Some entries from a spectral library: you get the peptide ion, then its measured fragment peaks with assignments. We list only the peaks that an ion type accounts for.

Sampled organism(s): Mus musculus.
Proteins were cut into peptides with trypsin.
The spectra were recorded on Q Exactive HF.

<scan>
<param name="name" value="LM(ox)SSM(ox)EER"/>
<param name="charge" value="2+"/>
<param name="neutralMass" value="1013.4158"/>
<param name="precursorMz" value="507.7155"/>
<m_z>84.045 86.097 102.055 175.119 197.129 233.129 261.126 304.162 475.716 603.269 667.263 690.304 754.296 837.340</m_z>
<i>153 999 119 423 146 306 166 128 112 107 75 617 324 115</i>
<annotation>"imm(E-H2O)" "imm(L/I)" "imm(E)" "y1" "b2-CH4SO" "a2" "b2" "y2" "precursor-CH4SO 2+" "y5-CH4SO" "y5" "y6-CH4SO" "y6" "y7-CH4SO"</annotation>
</scan>
Match probability: 99%

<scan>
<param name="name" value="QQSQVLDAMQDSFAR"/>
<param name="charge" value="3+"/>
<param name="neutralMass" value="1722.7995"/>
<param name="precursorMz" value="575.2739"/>
<m_z>120.081 175.119 201.123 216.098 229.116 240.097 246.156 257.124 326.146 327.129 344.155 353.170 393.223 454.204 455.189 472.215 480.257 553.272 554.260 571.283 595.284 705.331 706.316 723.342 781.386 799.390 852.420 854.380 925.415 1040.448</m_z>
<i>369 405 149 189 210 195 128 89 103 132 103 153 130 166 207 253 693 221 270 428 859 111 372 999 185 135 88 352 186 285</i>
<annotation>"imm(F)" "y1" "internal LD-CO" "internal QS" "internal LD" "b2-NH3" "y2" "b2" "b3-H2O" "b3-NH3" "b3" "y6-H2O 2+" "y3" "b4-H2O" "b4-NH3" "b4" "y4" "b5-H2O" "b5-NH3" "b5" "y5" "y6-H2O" "y6-NH3" "y6" "b7-H2O" "b7" "b8-H2O" "y7" "y8" "y9"</annotation>
</scan>
Match probability: 99%

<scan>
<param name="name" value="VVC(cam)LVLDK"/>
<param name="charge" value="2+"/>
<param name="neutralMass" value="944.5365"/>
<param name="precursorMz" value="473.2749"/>
<m_z>72.081 84.081 86.097 129.102 130.086 133.043 147.113 171.149 199.144 246.126 262.139 274.122 373.190 375.225 747.408</m_z>
<i>999 115 586 160 92 52 158 364 86 72 63 90 158 138 170</i>
<annotation>"imm(V)" "imm(K-NH3)" "imm(L/I)" "y1-H2O" "y1-NH3" "imm(C(cam))" "y1" "a2" "b2" "internal C(cam)L-CO" "y2" "internal C(cam)L" "internal VC(cam)L" "y3" "y6"</annotation>
</scan>
Match probability: 99%